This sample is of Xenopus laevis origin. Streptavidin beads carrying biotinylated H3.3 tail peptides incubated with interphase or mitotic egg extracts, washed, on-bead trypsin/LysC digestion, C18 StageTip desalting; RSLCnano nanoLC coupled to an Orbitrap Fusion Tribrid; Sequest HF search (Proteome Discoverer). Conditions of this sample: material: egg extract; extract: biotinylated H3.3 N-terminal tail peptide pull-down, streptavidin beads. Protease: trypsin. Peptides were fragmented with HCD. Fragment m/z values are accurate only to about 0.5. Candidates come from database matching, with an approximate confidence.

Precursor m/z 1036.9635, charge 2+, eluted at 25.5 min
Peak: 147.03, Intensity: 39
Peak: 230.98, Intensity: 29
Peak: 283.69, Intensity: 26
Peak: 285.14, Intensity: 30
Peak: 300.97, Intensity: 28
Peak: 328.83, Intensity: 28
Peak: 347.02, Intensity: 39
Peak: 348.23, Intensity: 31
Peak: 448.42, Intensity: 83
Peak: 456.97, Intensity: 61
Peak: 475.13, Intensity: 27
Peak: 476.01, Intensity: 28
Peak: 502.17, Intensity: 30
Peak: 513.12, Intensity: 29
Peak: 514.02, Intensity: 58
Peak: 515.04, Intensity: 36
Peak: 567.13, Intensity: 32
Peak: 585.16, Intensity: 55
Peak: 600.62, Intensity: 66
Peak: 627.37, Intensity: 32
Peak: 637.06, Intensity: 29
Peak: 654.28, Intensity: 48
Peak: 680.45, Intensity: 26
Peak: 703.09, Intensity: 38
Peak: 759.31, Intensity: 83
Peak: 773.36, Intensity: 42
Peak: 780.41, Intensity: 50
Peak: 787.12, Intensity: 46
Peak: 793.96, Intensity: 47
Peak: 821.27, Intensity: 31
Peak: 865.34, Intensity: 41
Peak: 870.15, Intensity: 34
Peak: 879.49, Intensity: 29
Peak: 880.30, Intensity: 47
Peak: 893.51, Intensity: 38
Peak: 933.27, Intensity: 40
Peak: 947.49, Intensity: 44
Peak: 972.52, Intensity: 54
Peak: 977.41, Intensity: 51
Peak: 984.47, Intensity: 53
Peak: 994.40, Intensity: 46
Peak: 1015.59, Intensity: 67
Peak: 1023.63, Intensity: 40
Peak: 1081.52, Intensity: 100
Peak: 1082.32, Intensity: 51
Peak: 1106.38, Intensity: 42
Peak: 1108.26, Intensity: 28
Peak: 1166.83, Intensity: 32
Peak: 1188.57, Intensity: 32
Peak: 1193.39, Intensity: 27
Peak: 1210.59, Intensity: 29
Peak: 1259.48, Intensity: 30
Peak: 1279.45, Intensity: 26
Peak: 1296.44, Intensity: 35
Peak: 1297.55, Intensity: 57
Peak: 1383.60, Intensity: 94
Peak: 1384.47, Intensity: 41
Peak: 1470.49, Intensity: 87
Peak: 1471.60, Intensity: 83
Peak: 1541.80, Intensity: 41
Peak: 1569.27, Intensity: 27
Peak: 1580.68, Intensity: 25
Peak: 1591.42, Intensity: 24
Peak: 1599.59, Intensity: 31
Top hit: SGSGGEGASSSQSDGSSSITSLK (prob. 0.99)
Matched intensity: 34%
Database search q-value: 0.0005
Protein: Low density lipoprotein receptor adapter protein 1-A (ldlrap1-a, Q801G1)
Protein positions: 184-206
Taxon: Xenopus laevis
What each peak is: 147.03 is y1, 347.02 is y3, 448.42 is y4, 475.13 is b6, 585.16 is b8-H2O, 759.31 is b10-H2O, 879.49 is y9, 994.40 is y10, 1081.52 is y11, 1279.45 is y13-NH3, 1296.44 is y13, 1383.60 is y14, 1384.47 is y14 isotope, 1470.49 is y15, 1471.60 is y15 isotope, 1541.80 is y16, 1580.68 is y17-H2O